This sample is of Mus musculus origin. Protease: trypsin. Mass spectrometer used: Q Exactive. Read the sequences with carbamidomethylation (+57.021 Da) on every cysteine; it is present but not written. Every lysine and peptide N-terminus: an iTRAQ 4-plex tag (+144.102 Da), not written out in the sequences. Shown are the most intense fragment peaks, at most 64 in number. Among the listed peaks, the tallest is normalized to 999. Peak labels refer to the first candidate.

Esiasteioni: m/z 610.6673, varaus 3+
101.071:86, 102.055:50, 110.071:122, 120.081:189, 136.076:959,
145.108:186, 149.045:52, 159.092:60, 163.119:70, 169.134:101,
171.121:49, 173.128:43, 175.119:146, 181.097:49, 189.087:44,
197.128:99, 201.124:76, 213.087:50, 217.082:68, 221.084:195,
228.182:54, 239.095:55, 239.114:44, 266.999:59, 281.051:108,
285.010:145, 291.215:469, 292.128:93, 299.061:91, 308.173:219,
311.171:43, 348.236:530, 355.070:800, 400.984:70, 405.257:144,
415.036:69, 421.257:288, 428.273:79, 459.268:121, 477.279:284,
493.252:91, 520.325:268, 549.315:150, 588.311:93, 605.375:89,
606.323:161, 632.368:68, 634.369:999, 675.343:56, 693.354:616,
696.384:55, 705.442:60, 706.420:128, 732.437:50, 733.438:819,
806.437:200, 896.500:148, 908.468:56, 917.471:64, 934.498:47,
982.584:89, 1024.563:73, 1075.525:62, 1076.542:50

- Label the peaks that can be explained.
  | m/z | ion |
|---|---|
| 291.215 | y1 |
| 348.236 | y2 |
| 477.279 | y3 |
| 606.323 | y4 |
| 693.354 | y5 |
| 806.437 | y6 |
| 934.498 | y7 |
| 308.173 | b1 |
| 421.257 | b2 |
| 520.325 | b3 |
| 634.369 | b4 |
| 733.438 | b5 |
| 896.500 | b6 |
| 1024.563 | b7 |
| 459.268 | y3-H2O |
| 588.311 | y4-H2O |
| 675.343 | y5-H2O |
| 917.471 | y7-NH3 |
| 705.442 | a5 |
| 173.128 | internal-IS-CO |
| 189.087 | internal-SE-CO |
| 201.124 | internal-IS |
| 217.082 | internal-SE |
| 292.128 | internal-YQ |
| 101.071 | Q immonium |
| 102.055 | E immonium |
| 136.076 | Y immonium |
| 145.108 | intact tag |

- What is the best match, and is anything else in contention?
  * YIVNVYQISEEGK (99%)

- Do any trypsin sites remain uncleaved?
  It has none.

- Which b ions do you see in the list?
  b1, b2, b3, b4, b5, b6 and b7.

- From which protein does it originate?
  Fibronectin (Fn1, P11276), residues 785 to 797.